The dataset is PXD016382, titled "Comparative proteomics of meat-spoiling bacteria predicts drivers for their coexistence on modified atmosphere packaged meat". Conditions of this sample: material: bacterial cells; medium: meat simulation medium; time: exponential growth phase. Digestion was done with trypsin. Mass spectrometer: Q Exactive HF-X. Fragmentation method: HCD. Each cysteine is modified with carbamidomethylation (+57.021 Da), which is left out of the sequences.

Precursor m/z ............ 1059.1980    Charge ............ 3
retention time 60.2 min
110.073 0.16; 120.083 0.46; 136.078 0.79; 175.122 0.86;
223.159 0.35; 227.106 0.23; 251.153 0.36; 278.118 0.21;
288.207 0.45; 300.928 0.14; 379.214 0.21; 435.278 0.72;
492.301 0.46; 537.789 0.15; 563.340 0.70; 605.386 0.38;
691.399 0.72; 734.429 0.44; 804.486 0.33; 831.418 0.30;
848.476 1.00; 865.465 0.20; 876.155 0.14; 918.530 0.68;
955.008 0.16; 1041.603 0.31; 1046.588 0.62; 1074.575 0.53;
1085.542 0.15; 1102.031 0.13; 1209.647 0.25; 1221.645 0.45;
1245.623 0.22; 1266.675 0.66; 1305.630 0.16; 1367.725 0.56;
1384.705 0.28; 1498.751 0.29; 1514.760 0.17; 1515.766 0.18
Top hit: HIGAIIENPEFYNYM(+15.99)TGYQNLQQFLR
How sure: near certain, 99%
Modifications: oxidation on M15
Calculated monoisotopic mass: 3174.5233 Da
Error: +15.4 ppm
Share of listed intensity explained: 90%
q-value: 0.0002
Source protein: ABC transporter ATP-binding protein (yhcH, A0A1D2JW17)
Protein positions: 80-105
Taxon: Brochothrix thermosphacta
Residues whose order the peaks leave open: H1-I2, G3-A4, P9-E10
Peaks accounted for:
y1+: 175.122
y2+: 288.207
y3+: 435.278
y4+: 563.340
y5+: 691.399
y6+: 804.486
y7+: 918.530
y8+: 1046.588
y9+: 1209.647
y10+: 1266.675
y11+: 1367.725
y12+: 1514.760
b2+: 251.153
b4+: 379.214
b5+: 492.301
b6+: 605.386
b7+: 734.429
b8+: 848.476
b10+: 1074.575
b10++: 537.789
b11+: 1221.645
b12+: 1384.705
b13+: 1498.751
b14++: 831.418
a2+: 223.159
PE internal: 227.106
YN internal: 278.118
immonium H: 110.073
immonium F: 120.083
immonium Y: 136.078
y12+ 13C: 1515.766